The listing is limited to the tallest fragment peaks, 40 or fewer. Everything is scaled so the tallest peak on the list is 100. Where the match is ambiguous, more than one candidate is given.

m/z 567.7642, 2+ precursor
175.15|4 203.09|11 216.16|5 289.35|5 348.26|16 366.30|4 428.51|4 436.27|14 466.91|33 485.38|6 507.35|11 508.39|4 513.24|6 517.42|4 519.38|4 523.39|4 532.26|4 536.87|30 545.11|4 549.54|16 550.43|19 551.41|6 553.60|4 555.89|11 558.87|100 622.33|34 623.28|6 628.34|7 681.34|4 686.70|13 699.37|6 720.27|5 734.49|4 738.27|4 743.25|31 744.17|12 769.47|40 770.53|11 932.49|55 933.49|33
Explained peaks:
- y2, 289.35
- y3, 436.27
- y4, 507.35
- y5, 622.33
- y6, 769.47
- y7, 932.49
- y7²⁺, 466.91
- y8²⁺, 517.42
- b2, 203.09
- b3, 366.30
- b4, 513.24
- b5, 628.34
- b6, 699.37
- b3-H2O, 348.26
- b6-H2O, 681.34
- a4, 485.38
- precursor-H2O²⁺, 558.87
- y4 13C, 508.39
- y5 13C, 623.28
- y6 13C, 770.53
- y7 13C, 933.49
Candidates:
1) TTYFDAFNR (very high)
PTMs: none
Elemental formula: C52H71N13O16
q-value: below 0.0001
Observed mass: 1133.514 Da

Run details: Organisms in this study: Bathymodiolus thermophilus and Bathymodiolus azoricus. Conditions of this sample: material: gill tissue. Peptides were produced with trypsin as the protease. Low-resolution MS/MS; allow 0.5 m/z on fragment masses.